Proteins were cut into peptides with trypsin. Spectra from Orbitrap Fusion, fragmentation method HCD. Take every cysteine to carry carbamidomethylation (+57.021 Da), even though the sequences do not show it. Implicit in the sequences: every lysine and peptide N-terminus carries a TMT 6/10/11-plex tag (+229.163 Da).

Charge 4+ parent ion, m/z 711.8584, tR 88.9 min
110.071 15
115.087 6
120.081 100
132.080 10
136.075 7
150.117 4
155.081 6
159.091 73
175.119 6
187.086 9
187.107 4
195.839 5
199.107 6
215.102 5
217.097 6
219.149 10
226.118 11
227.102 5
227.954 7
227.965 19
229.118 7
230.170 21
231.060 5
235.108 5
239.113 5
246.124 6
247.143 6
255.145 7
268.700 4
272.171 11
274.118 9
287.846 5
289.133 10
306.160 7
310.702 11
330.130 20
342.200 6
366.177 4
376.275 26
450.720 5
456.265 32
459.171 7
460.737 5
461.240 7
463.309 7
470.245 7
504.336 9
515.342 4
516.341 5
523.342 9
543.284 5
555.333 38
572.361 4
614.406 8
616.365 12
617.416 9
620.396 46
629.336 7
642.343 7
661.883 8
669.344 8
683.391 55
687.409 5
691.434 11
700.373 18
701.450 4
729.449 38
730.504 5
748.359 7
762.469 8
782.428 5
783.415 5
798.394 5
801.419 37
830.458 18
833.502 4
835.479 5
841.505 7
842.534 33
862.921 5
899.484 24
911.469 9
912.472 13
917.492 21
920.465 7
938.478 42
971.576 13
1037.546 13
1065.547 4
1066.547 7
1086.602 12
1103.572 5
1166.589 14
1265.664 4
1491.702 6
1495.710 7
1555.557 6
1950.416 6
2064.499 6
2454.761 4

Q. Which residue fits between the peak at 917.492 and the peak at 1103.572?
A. The spacing of 186.080 matches tryptophan (W), whose residue mass is 186.079.

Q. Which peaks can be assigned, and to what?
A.
m/z 175.119: y1
m/z 272.171: y2
m/z 629.336: y5
m/z 700.373: y6
m/z 801.419: y7
m/z 938.478: y8
m/z 1037.546: y9
m/z 1166.589: y10
m/z 1265.664: y11
m/z 1495.710: y13
m/z 748.359: y13^2
m/z 456.265: b2
m/z 555.333: b3
m/z 683.391: b4
m/z 830.458: b5
m/z 917.492: b6
m/z 1103.572: b7
m/z 255.145: y2-17
m/z 783.415: y7-18
m/z 920.465: y8-18
m/z 460.737: y8-18^2
m/z 862.921: y15-17^2
m/z 899.484: b6-18
m/z 187.107: internal VD-28
m/z 215.102: internal VD
m/z 217.097: internal FS-18
m/z 219.149: internal FV-28
m/z 226.118: internal QP
m/z 229.118: internal EV
m/z 231.060: internal DD
m/z 235.108: internal FS
m/z 239.113: internal HT
m/z 246.124: internal SW-28
m/z 247.143: internal FV
m/z 274.118: internal SW
m/z 330.130: internal VDD
m/z 366.177: internal EVH
m/z 459.171: internal DDVE
m/z 110.071: immonium H
m/z 120.081: immonium F
m/z 159.091: immonium W
m/z 230.170: whole tag

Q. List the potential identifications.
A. PEVQFSWFVDDVEVHTAQTQPR
Conf.: firm, 99%

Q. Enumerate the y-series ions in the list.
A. y1, y2, y5, y6, y7, y8, y9, y10, y11 and y13.

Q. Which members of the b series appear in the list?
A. b2, b3, b4, b5, b6 and b7.

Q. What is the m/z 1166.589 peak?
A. The peak at m/z 1166.589 is y10: the last 10 residues (EVHTAQTQPR), charge 1+.

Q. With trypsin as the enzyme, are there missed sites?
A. Missed cleavages: none.